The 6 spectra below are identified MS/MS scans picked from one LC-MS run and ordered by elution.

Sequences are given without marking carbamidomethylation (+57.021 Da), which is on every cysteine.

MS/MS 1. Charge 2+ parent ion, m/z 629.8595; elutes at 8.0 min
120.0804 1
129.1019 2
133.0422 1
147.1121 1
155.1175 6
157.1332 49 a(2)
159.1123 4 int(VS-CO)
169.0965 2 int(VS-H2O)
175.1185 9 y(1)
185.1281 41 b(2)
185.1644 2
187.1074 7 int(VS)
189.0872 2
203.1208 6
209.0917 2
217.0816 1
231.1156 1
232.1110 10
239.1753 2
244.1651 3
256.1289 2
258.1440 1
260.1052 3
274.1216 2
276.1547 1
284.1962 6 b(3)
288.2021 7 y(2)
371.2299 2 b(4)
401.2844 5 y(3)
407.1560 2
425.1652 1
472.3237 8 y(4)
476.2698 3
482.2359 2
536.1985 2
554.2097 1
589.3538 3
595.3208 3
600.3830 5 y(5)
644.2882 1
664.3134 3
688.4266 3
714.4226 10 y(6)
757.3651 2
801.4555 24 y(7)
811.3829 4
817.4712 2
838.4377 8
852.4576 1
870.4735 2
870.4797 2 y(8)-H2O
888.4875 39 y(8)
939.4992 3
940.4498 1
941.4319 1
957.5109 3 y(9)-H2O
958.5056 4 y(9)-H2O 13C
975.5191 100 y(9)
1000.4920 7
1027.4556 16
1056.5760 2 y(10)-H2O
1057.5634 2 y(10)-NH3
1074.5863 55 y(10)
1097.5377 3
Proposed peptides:
* AIVSSSNQALLR - 99%

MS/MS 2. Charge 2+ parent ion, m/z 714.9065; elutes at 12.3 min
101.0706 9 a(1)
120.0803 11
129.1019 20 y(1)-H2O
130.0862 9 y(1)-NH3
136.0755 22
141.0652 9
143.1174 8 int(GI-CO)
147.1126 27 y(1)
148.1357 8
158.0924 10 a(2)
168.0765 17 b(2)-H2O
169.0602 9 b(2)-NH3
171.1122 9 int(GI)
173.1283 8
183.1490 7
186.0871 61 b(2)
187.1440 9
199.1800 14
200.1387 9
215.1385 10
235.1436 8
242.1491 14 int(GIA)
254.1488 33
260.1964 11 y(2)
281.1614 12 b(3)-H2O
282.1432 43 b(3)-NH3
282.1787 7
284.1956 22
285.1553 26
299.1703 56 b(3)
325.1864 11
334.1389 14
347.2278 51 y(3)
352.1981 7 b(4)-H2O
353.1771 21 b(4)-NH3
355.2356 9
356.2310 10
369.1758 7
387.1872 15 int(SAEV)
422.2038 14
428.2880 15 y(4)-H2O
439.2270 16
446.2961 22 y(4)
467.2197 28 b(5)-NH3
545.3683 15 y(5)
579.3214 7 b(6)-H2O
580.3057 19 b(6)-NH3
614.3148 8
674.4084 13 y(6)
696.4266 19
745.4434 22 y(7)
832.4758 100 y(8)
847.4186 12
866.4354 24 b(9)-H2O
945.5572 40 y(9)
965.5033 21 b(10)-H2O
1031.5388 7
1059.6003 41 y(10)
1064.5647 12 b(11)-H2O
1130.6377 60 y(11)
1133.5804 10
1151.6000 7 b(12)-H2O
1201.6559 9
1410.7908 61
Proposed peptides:
* QGIANLSAEVVSLK - 99%

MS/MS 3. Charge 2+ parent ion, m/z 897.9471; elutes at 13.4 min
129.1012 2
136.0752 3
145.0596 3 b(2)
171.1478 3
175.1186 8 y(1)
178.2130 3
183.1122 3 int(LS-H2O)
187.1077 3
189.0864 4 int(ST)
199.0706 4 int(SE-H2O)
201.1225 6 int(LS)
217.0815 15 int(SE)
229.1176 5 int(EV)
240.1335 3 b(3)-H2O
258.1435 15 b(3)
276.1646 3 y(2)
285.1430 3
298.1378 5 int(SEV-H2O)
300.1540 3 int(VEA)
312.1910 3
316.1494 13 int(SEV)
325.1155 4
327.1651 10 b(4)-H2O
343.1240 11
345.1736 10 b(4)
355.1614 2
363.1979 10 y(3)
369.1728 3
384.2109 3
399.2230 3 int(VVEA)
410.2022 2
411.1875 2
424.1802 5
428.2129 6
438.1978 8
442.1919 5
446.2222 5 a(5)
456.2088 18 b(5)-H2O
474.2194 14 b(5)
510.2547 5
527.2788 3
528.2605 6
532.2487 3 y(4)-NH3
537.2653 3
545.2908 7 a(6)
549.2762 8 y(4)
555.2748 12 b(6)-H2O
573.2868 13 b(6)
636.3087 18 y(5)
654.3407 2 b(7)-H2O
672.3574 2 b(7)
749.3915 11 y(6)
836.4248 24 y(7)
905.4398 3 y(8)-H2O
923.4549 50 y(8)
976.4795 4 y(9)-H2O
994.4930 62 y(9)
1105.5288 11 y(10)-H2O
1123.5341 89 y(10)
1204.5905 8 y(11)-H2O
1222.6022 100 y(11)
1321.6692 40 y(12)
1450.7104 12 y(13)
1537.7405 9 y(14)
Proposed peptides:
* SGLSEVVEASSLSWSTR - 99%

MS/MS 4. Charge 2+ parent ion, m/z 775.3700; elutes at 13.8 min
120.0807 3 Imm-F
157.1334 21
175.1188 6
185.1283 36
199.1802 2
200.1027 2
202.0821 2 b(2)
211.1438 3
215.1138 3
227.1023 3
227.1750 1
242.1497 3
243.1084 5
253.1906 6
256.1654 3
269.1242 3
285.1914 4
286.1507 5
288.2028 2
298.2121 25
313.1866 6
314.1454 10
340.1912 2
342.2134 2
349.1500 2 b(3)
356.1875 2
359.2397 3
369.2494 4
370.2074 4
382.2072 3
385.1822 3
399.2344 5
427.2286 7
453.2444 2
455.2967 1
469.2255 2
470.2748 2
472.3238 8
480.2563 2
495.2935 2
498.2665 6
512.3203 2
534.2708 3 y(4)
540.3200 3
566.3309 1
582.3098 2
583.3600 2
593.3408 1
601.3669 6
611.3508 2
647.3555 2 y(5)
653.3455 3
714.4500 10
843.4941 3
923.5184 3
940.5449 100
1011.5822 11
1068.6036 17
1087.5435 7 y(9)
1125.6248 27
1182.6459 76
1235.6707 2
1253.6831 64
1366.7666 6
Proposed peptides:
* NSFNPDDIINCLK - 90%

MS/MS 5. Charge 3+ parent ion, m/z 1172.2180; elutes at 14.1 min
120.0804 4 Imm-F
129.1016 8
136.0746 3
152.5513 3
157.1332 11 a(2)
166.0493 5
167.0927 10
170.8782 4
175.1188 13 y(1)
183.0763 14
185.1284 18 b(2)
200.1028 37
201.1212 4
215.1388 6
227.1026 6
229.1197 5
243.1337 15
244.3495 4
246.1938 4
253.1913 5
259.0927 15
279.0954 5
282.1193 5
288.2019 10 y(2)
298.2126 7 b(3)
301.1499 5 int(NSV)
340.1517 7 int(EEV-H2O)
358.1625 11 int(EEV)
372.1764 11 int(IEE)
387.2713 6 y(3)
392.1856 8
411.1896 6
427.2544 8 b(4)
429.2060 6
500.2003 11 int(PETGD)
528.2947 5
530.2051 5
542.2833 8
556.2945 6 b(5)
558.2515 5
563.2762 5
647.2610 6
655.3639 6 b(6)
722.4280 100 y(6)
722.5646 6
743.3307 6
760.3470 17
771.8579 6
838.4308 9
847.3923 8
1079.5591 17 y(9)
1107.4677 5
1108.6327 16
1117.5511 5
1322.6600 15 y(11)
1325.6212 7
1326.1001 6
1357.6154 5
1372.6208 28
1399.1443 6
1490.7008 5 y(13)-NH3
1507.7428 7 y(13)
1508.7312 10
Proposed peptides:
* ALIEEVFPETGDVM(+15.99)CNSVNAGWNQDPTHVIR - 90%

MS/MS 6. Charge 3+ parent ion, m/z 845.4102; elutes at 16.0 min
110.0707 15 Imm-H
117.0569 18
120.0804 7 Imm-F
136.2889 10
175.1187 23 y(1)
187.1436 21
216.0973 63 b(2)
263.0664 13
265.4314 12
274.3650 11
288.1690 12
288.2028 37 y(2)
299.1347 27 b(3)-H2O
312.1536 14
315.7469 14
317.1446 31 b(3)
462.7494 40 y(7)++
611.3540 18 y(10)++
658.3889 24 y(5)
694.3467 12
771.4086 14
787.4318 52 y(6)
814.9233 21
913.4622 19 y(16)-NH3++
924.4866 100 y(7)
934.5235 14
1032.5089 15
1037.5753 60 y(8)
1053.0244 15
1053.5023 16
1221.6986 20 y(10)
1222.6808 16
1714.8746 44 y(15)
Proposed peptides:
* TNTLDM(+15.99)QSSGFDALLHEIQEIR - 90%

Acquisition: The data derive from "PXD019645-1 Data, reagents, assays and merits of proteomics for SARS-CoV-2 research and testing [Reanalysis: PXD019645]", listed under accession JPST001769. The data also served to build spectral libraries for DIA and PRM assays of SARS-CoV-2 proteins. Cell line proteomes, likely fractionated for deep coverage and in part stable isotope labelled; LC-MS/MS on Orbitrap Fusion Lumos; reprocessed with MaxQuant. Proteolysis was carried out with trypsin. Measured on Orbitrap Fusion Lumos.